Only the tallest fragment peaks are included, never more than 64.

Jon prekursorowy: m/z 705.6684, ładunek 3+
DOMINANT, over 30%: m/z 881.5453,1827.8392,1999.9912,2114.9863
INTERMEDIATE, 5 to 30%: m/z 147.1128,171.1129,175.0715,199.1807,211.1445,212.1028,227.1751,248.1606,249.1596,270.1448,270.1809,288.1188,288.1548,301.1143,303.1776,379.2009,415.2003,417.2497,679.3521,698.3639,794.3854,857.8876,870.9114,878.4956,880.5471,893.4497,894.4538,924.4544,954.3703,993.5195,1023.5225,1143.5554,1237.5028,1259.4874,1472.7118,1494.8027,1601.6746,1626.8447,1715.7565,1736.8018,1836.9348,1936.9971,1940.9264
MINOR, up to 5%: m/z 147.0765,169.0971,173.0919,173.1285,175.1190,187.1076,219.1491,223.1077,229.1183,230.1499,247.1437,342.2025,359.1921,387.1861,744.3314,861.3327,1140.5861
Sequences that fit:
- SSILLDVKPWDDETDMTK with a sodium ion in place of a proton (+21.982 Da) (unlocalised) | fairly confident, 90%
Neutral mass: 2113.983 Da
Ions assigned: y1+ +K (147.1128), y2+ +T (248.1606), y3+ +M (379.2009), y8+ (954.3703), y10+ +PW (1237.5028), y13+ +D(na)VK (1601.6746), y14++ +L (857.8876), y15+ +L (1827.8392), y16+ +I (1940.9264), b2+ +SS (175.0715), b3+ +I (288.1548), b8+ (878.4956), b15+ (1736.8018), y2-H2O+ (230.1499), b3-H2O+ (270.1448), a2+ (147.0765), p+ (2114.9863)

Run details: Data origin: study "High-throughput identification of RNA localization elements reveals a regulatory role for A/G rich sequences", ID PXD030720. The biological material was derived from Mus musculus. Experimental condition: material: RNA pull-down eluate from differentiated neuronal cell lysate; extract: desthiobiotinylated RNA affinity purification. Protein cleavage by trypsin. Instrument = Q Exactive HF. Where isotope peaks gave a fragment's charge, it was converted to its singly charged m/z.